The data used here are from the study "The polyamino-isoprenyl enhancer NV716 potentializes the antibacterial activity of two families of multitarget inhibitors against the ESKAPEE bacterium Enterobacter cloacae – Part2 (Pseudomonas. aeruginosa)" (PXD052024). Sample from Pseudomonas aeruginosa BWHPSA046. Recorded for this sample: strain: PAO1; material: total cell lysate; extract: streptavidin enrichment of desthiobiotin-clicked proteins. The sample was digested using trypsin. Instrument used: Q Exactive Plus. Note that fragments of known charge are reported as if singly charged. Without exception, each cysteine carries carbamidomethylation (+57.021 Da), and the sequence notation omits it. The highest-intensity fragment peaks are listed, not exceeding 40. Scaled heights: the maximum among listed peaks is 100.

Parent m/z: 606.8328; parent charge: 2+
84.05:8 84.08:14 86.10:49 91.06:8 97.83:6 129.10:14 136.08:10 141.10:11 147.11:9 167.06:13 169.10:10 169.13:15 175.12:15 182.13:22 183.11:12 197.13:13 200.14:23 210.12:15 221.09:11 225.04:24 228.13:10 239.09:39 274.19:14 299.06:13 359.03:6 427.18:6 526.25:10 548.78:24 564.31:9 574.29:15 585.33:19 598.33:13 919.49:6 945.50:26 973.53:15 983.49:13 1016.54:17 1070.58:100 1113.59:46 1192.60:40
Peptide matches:
1. VPAEELK(carb)EVR	probable, 85%
Precursor error: +0.0 ppm
Share of listed intensity explained: 33%
Species: Pseudomonas aeruginosa
Precursor neutral mass: 1211.651 Da
Assigned peaks:
84.05:8 [Imm-E-18] 84.08:14 [?] 86.10:49 [Imm-L/I] 91.06:8 [?] 97.83:6 [?] 129.10:14 [?] 136.08:10 [?] 141.10:11 [?] 147.11:9 [?] 167.06:13 [?] 169.10:10 [?] 169.13:15 [a2] 175.12:15 [y1] 182.13:22 [?] 183.11:12 [?] 197.13:13 [b2] 200.14:23 [?] 210.12:15 [?] 221.09:11 [?] 225.04:24 [?] 228.13:10 [?] 239.09:39 [?] 274.19:14 [y2] 299.06:13 [?] 359.03:6 [?] 427.18:6 [internal PAEE] 526.25:10 [b5] 548.78:24 [y9-17^2] 564.31:9 [?] 574.29:15 [?] 585.33:19 [?] 598.33:13 [?] 919.49:6 [?] 945.50:26 [y7] 973.53:15 [?] 983.49:13 [?] 1016.54:17 [y8] 1070.58:100 [?] 1113.59:46 [y9] 1192.60:40 [?]